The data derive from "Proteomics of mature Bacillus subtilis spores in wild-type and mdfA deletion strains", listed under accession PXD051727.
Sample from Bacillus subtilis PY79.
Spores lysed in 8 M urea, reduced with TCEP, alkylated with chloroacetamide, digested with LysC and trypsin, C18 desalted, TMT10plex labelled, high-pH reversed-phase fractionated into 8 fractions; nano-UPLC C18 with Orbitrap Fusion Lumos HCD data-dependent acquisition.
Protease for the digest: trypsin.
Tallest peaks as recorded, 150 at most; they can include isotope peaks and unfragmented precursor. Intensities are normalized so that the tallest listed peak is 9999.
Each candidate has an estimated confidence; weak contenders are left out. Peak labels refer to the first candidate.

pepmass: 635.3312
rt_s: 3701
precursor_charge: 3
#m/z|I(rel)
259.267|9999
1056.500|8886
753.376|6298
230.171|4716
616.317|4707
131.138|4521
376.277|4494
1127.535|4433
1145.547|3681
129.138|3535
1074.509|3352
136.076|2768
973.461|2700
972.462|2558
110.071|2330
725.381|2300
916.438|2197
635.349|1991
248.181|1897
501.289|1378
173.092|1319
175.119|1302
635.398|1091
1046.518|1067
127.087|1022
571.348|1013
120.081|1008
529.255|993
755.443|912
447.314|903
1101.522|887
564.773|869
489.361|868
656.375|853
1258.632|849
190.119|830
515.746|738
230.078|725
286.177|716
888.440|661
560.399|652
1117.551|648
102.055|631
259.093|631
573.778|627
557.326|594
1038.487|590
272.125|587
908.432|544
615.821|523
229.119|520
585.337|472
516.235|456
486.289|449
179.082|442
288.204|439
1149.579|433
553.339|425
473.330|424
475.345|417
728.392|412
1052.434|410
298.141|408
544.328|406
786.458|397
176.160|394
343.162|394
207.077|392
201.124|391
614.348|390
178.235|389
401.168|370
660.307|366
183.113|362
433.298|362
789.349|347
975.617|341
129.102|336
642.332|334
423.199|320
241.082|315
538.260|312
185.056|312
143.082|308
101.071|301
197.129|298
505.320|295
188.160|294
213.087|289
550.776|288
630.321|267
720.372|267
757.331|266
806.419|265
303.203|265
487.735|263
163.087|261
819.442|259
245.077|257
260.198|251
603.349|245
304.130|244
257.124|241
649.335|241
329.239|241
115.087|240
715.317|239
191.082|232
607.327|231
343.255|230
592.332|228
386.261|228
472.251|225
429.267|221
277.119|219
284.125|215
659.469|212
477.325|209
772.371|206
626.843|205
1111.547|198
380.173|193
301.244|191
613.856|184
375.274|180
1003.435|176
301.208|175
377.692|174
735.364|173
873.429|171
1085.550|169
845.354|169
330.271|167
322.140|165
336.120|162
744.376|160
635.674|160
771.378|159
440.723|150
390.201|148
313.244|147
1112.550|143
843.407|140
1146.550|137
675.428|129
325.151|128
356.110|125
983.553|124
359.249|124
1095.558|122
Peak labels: 175.119 is y1+ +R, 649.335 is y5+, 720.372 is y6+ +A, 819.442 is y7+ +V, 301.208 is b1+ +[TMT6plex]-A, 429.267 is b2+ +Q, 486.289 is b3+ +G, 557.326 is b4+ +A, 614.348 is b5+ +G, 728.392 is b6+ +N, 972.462 is b8+ +ED, 1085.550 is b9+ +I, 472.251 is y4-CH4SO+, 585.337 is y5-CH4SO+, 656.375 is y6-CH4SO+, 755.443 is y7-CH4SO+, 983.553 is y9-CH4SO+, 101.071 is Q immonium, 102.055 is E immonium, 230.171 is cleaved tag, 129.138 is reporter, 131.138 is reporter, 973.461 is b8+ iso1
Match: [TMT6plex]-AQGAGNEDIVAIVM[Oxidation]DR
Posterior probability: 90%
Calculated mass: 1902.9672 Da | Precursor mass error: +2.4 ppm | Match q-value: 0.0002 | Protein: Surfactin synthase subunit 2 (srfAB, Q04747) | Residues: 1540-1555 | Neutral mass: 1902.972 Da